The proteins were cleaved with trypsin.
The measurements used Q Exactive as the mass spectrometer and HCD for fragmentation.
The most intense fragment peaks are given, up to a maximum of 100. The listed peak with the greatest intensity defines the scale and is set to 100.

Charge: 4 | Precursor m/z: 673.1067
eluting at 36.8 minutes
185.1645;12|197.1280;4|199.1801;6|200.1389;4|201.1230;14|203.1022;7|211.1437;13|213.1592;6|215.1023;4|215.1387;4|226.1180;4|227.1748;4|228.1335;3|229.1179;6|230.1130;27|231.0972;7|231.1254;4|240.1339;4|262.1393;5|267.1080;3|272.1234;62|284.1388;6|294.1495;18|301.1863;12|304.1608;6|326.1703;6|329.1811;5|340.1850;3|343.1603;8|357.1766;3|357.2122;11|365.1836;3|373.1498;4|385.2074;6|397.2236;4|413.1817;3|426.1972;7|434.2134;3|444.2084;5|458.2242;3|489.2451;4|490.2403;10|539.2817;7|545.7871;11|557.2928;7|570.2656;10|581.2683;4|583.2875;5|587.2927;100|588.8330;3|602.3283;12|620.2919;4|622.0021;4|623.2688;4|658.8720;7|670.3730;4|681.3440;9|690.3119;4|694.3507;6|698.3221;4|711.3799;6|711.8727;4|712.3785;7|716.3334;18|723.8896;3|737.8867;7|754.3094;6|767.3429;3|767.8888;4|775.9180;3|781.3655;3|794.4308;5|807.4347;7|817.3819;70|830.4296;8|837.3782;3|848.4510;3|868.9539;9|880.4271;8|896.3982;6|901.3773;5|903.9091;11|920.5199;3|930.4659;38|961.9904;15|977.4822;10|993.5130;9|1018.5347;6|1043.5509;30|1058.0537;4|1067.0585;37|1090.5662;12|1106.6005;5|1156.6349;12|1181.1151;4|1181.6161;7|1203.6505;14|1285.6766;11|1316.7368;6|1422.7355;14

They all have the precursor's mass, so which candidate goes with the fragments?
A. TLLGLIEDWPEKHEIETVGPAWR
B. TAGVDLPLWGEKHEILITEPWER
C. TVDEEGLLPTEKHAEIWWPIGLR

B, peptide TAGVDLPLWGEKHEILITEPWER. b and y ions matched: 4 for A, 22 for B and 2 for C.

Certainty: very high, 99%
Annotated peaks:
587.29	y4
817.38	y6
272.12	internal GVD
930.47	y7
1067.06	y17 2+
1043.55	y8
230.11	b3
716.33	y5
294.15	y4 2+
961.99	y15 2+
1422.74	y11
201.12	internal DL-CO
211.14	internal LP
301.19	a4
1156.63	y9
1285.68	y10
570.27	y4-NH3
490.24	y3
868.95	y14 2+
343.16	internal AGVD
539.28	b6-H2O
203.10	internal TE-CO
426.20	b5-H2O
557.29	b6
231.10	internal TE
1181.62	y19 2+ iso1
199.18	internal IL-CO
1018.53	y16 2+
385.21	internal GVDL
326.17	internal DLP
304.16	y2
694.35	b13-NH3 2+
229.12	internal DL
284.14	internal PW
711.38	internal PLWGEK
444.21	b5
583.29	internal PLWGE
329.18	b4
215.14	internal IT
227.17	internal IL
397.22	internal PLW
698.32	y5-H2O
215.10	internal VD
197.13	internal IT-H2O
1058.05	y17-H2O 2+
1181.12	y19 2+
373.15	internal WGE
711.87	y11 2+
413.18	internal EPW
267.11	internal HE
775.92	y12 2+
228.13	internal AGV